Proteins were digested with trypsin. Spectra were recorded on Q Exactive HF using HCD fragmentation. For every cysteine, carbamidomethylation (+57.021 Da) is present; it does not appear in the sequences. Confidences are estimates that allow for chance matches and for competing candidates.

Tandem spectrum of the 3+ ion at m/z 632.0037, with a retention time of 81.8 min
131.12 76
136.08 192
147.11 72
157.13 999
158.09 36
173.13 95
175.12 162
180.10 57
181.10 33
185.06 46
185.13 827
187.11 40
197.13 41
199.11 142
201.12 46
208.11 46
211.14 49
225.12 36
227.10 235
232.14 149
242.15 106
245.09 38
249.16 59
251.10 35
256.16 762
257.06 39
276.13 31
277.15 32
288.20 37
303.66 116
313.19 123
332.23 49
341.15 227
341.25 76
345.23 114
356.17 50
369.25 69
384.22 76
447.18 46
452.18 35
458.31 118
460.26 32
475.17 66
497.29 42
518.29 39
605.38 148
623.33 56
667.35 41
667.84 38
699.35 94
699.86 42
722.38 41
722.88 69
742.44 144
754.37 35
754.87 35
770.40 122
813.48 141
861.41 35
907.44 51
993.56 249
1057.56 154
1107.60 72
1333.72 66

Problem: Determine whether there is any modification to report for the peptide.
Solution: Yes; oxidation on M10.

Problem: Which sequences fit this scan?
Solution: AIALQPENPM[Oxidation]AHFLLGR
Confidence: very high

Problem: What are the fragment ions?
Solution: 175.12 is y1, 232.14 is y2, 345.23 is y3, 458.31 is y4, 605.38 is y5, 742.44 is y6, 813.48 is y7, 1057.56 is y9, 699.35 is y12(2+), 185.13 is b2, 256.16 is b3, 369.25 is b4, 158.09 is y1-NH3, 993.56 is y9-CH4SO, 1107.60 is y10-CH4SO, 667.35 is y12-CH4SO(2+), 754.37 is y13-H2O(2+), 754.87 is y13-NH3(2+), 157.13 is a2, 341.25 is a4, 199.11 is PE-CO internal, 227.10 is PE internal, 242.15 is LQ internal, 245.09 is PM[Oxidation] internal, 313.19 is ALQ internal, 341.15 is PEN internal, 356.17 is AHF internal

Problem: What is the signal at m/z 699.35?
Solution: m/z 699.35 = y12(2+); the last 12 residues (PENPMAHFLLGR), charge 2+.

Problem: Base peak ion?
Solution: m/z 157.13 = a2; the first 2 residues (AI), charge 1+, minus CO.

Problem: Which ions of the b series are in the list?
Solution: b2, b3 and b4.

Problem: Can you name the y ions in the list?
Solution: y1, y2, y3, y4, y5, y6, y7, y9 and y12.